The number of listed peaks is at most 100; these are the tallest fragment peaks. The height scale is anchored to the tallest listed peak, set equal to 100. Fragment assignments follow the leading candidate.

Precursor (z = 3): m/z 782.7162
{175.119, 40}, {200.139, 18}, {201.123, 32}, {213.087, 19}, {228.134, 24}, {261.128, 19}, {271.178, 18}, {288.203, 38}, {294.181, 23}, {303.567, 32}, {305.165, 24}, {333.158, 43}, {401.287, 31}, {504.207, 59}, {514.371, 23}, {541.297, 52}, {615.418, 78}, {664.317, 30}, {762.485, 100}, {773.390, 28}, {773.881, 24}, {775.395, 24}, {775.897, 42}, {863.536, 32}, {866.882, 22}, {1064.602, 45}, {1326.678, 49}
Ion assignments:
762.485 y6
615.418 y5
504.207 int(PGSFD)
1064.602 y9
333.158 b3
775.897 y14-17^2
175.119 y1
288.203 y2
863.536 y7
401.287 y3
664.317 b6
775.395 y14-18^2
305.165 a3
514.371 y4
261.128 int(M(+15.99)L)
213.087 int(DP)
271.178 y2-17
ID: GFQM(+15.99)LADPGSFDSNTFTLLLR
P(correct): 99%
Chemical formula: C105H160N26O33S | Precursor error: -4.0 ppm | Intensity explained: 69% | Cleavages seen: 10 of 20 | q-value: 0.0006 | Protein match: COMM domain-containing protein 3 (COMMD3, Q3SZ76) | Observed mass: 2345.127 Da

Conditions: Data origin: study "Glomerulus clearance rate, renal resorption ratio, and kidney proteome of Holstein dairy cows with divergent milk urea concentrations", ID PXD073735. The specimen is from Bos taurus. Enzyme: trypsin. Acquisition was done on Q Exactive HF.